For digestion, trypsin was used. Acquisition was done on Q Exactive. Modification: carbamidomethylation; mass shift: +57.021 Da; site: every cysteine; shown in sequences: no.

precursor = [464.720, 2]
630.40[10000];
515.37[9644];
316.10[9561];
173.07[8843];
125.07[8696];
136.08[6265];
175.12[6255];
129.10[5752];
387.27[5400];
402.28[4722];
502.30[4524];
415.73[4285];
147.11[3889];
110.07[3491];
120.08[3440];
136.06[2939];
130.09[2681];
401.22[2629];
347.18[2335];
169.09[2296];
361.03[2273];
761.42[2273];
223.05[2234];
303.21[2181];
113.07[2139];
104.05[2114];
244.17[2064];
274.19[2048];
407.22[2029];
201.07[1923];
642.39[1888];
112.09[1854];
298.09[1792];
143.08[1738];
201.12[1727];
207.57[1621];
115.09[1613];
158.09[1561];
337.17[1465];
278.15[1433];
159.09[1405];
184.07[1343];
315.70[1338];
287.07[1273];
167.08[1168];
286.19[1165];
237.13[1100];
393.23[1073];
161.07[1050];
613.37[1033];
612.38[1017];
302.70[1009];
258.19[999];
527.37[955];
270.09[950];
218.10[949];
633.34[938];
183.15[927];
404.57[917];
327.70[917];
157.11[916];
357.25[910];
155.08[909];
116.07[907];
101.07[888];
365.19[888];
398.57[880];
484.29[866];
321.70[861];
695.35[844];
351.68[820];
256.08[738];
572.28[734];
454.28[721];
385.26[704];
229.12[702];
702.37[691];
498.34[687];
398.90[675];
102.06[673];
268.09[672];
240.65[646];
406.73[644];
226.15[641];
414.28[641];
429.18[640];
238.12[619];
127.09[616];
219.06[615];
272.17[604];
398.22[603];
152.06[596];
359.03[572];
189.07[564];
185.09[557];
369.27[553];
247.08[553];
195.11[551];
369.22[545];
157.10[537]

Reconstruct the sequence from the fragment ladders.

For the precursor at m/z 464.720 in charge state 2+, the neutral mass is 927.425 Da.

Take water plus a proton (19.018) as the start and read the y series from the C-terminus:
y1 147.11: +128.09 = K
y2 303.21: +156.10 = R
y3 402.28: +99.07 = V
y4 515.37: +113.09 = L/I
y5 630.40: +115.03 = D
Last y ion to whole peptide (MH+): 298.03 = a gap, left open

Reading, N- to C-terminus: [gap 298.03]DLVRK (unresolved stretches are given as masses). L is written for L/I.

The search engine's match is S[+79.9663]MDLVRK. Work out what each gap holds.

S[+79.9663]M weighs 298.039, for the gap of 298.03.
The peptide's calculated mass is 927.425 Da.

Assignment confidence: 0.99
Ion assignments: 147.11 y(1), 303.21 y(2), 402.28 y(3), 515.37 y(4), 258.19 y(4)^2, 630.40 y(5), 315.70 y(5)^2, 129.10 y(1)-H2O, 130.09 y(1)-NH3, 286.19 y(2)-NH3, 385.26 y(3)-NH3, 498.34 y(4)-NH3, 612.38 y(5)-H2O, 613.37 y(5)-NH3, 201.07 b(2)-H3PO4, 316.10 b(3)-H3PO4, 429.18 b(4)-H3PO4, 415.73 precursor-H3PO4^2, 484.29 internal-DLVR, 104.05 imm(M), 112.09 imm(R-NH3)